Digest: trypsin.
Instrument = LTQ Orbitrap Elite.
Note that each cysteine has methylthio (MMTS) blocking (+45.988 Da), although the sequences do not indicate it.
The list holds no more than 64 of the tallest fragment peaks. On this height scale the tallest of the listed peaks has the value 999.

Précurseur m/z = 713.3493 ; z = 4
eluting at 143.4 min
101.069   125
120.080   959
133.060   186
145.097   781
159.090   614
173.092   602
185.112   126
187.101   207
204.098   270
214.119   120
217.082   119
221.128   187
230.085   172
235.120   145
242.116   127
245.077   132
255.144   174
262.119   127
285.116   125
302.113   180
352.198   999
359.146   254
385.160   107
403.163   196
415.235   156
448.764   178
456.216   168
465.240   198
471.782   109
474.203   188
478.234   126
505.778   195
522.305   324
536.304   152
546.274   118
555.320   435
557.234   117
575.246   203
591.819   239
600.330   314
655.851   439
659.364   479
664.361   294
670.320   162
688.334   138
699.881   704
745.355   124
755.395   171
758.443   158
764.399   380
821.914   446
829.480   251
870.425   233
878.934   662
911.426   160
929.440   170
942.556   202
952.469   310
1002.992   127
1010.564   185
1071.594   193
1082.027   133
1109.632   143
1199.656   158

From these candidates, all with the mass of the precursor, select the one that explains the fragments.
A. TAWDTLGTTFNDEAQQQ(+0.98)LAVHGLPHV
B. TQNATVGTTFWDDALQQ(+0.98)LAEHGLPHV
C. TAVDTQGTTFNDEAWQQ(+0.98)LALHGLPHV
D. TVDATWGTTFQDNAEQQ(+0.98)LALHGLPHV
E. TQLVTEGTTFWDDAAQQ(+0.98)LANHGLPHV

A - TAWDTLGTTFNDEAQQQ(+0.98)LAVHGLPHV.

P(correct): 0.95
Ions assigned:
m/z 101.07: Imm-Q
m/z 120.08: Imm-F
m/z 145.10: a2
m/z 159.09: Imm-W
m/z 173.09: b2
m/z 217.08: int DT
m/z 235.12: int PH
m/z 245.08: int DE
m/z 255.14: y2
m/z 262.12: int FN
m/z 302.11: int WD
m/z 352.20: y3
m/z 403.16: int WDT
m/z 415.24: y8++
m/z 471.78: y9++
m/z 474.20: b4
m/z 522.31: y5
m/z 536.30: y10++
m/z 557.23: b5-H2O
m/z 575.25: b5
m/z 591.82: y11-NH3++
m/z 600.33: y11++
m/z 655.85: y12-NH3++
m/z 659.36: y6
m/z 664.36: y12++
m/z 670.32: b6-H2O
m/z 688.33: b6
m/z 699.88: y13++
m/z 745.36: b7
m/z 755.40: y14-H2O++
m/z 764.40: y14++
m/z 821.91: y15++
m/z 829.48: y8
m/z 870.43: y16-NH3++
m/z 878.93: y16++
m/z 929.44: b9-H2O
m/z 942.56: y9
m/z 952.47: y17++
m/z 1002.99: y18++
m/z 1071.59: y10
m/z 1082.03: y20++
m/z 1199.66: y11